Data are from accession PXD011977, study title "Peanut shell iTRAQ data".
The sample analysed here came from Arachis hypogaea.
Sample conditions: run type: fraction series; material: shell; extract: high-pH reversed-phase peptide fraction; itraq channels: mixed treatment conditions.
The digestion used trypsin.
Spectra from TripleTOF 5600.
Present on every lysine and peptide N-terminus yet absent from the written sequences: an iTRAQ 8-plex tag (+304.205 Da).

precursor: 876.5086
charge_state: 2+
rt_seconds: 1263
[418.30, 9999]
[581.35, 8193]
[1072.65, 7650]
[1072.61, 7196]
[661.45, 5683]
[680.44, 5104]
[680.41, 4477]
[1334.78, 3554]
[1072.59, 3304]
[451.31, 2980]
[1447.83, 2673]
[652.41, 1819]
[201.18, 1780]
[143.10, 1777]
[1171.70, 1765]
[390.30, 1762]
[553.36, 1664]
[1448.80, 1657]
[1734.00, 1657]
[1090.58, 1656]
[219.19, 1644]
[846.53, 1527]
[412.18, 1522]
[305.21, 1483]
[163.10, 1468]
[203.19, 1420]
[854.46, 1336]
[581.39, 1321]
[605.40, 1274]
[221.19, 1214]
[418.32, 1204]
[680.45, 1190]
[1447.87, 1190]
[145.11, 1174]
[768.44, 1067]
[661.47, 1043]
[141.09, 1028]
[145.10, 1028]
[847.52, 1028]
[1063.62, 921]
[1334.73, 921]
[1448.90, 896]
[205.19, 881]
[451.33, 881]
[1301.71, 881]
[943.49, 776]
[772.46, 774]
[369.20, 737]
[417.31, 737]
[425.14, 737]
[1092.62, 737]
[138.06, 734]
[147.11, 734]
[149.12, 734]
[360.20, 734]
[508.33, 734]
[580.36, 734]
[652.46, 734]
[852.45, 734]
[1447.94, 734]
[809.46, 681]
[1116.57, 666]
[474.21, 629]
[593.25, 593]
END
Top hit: IYVPEGQPLK
How sure: 0.95
PTMs: only the fixed ones; Theoretical neutral mass: 1751.0443 Da; Mass error: -23.7 ppm; Bond coverage: 5 of 9; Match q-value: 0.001; Protein match: pyruvate decarboxylase (Ahy_A04g019093, A0A445DF95); Protein positions: 387-396; Organism: Arachis hypogaea; Observed mass: 1751.003 Da; Order not fixed by the main ion series: P4-E5, G6-Q7, P8-K10
Identified fragments:
- 418.30: b1
- 581.35: b2
- 1072.65: y7
- 661.45: y3
- 680.44: b3
- 1334.78: y9
- 1171.70: y8
- 390.30: a1
- 553.36: a2
- 846.53: y5
- 412.18: PEGQ internal